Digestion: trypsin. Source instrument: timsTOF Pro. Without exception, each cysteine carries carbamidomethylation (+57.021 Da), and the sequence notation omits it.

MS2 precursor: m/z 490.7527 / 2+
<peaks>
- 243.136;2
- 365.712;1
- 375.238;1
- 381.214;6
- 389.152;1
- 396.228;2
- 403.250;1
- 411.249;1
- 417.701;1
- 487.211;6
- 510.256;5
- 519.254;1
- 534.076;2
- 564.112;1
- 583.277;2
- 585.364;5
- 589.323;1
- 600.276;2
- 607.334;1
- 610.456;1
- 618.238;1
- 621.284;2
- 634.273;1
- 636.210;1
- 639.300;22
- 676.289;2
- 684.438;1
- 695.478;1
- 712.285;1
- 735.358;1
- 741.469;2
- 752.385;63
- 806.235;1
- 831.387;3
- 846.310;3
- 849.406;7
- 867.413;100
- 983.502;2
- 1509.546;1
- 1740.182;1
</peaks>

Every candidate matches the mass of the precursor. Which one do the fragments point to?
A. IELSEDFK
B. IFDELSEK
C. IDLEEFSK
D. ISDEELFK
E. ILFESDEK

C, peptide IDLEEFSK. Matches (b and y ions) = 2 for A, 1 for B, 5 for C, 1 for D and 1 for E.

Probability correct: 99%
Interpreted peaks: 381.21 y3, 510.26 y4, 639.30 y5, 752.39 y6, 867.41 y7, 621.28 y5-H2O, 735.36 y6-NH3, 849.41 y7-H2O, 243.14 internal-LE